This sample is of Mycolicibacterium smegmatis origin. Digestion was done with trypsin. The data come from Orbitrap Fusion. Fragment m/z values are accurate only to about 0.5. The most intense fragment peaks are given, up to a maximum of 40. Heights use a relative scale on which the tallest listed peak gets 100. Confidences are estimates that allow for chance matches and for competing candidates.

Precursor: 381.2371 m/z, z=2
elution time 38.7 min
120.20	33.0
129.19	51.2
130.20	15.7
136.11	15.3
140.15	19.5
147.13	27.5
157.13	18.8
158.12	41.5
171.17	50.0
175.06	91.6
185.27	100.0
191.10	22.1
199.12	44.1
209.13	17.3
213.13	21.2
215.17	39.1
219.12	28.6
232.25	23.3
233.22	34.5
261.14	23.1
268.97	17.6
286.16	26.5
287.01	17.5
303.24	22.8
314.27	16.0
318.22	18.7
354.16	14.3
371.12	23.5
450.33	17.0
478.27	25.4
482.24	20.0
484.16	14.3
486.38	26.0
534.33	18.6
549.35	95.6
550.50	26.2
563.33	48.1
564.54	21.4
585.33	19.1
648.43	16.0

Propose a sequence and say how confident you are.
- VVIFAGR | confident

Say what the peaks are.
120.20: imm(F)
157.13: y1-H2O
171.17: a2
175.06: y1
199.12: b2
232.25: y2
286.16: y3-NH3
303.24: y3
450.33: y4
563.33: y5

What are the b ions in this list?
b2.

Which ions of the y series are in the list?
y1, y2, y3, y4 and y5.

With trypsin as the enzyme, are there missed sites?
No.